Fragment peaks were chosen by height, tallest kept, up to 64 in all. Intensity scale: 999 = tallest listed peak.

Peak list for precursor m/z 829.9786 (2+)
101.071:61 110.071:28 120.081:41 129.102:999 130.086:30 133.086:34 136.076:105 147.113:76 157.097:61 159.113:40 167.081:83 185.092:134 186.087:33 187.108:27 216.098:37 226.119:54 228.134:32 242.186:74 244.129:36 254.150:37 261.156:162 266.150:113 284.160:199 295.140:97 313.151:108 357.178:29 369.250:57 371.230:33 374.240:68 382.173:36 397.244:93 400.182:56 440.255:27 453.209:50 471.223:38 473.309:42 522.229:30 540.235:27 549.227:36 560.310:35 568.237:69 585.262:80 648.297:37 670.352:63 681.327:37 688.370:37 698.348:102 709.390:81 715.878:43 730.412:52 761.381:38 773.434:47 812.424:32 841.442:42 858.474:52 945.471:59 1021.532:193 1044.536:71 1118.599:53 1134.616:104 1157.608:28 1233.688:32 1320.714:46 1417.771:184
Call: IKPSVIYQQEVINK
Probability correct: 0.99
Elemental formula: C76H127N19O22
Precursor mass error: +1.4 ppm
Explained intensity: 61%
Cleavages seen: 12 of 13
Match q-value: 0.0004
Protein match: Chorion protein S36 (Cp36, P07182)
Protein's organism: Drosophila melanogaster
Order not fixed by the main ion series: Q9-E10
Assignments:
101.071 61 Q immonium
110.071 28 unassigned
120.081 41 unassigned
129.102 999 y1-H2O
130.086 30 y1-NH3
133.086 34 unassigned
136.076 105 Y immonium
147.113 76 y1
157.097 61 unassigned
159.113 40 unassigned
167.081 83 unassigned
185.092 134 unassigned
186.087 33 unassigned
187.108 27 unassigned
216.098 37 unassigned
226.119 54 unassigned
228.134 32 unassigned
242.186 74 b2
244.129 36 y2-NH3
254.150 37 unassigned
261.156 162 y2
266.150 113 int(PSV-H2O)
284.160 199 int(PSV)
295.140 97 unassigned
313.151 108 unassigned
357.178 29 int(QEV)
369.250 57 unassigned
371.230 33 unassigned
374.240 68 y3
382.173 36 unassigned
397.244 93 int(PSVI)
400.182 56 unassigned
440.255 27 unassigned
453.209 50 unassigned
471.223 38 unassigned
473.309 42 y4
522.229 30 unassigned
540.235 27 unassigned
549.227 36 int(YQQE)
560.310 35 int(PSVIY)
568.237 69 unassigned
585.262 80 unassigned
648.297 37 unassigned
670.352 63 unassigned
681.327 37 unassigned
688.370 37 int(PSVIYQ)
698.348 102 unassigned
709.390 81 y12^2
715.878 43 unassigned
730.412 52 y6
761.381 38 unassigned
773.434 47 y13^2
812.424 32 unassigned
841.442 42 y7-NH3
858.474 52 y7
945.471 59 unassigned
1021.532 193 y8
1044.536 71 unassigned
1118.599 53 unassigned
1134.616 104 y9
1157.608 28 unassigned
1233.688 32 y10
1320.714 46 y11
1417.771 184 y12

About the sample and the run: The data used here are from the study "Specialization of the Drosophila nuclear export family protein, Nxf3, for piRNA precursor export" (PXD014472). Species: Drosophila melanogaster. The sample: strain: w1118; material: ovary; genotype: wild type (control); time: 3-5 days old; treatment: Nxf3 immunoprecipitation; extract: anti-Nxf3 immunoprecipitate, on-bead trypsin digest. Protein cleavage by trypsin. Mass spectrometer: Q Exactive HF. Fragmentation method: HCD.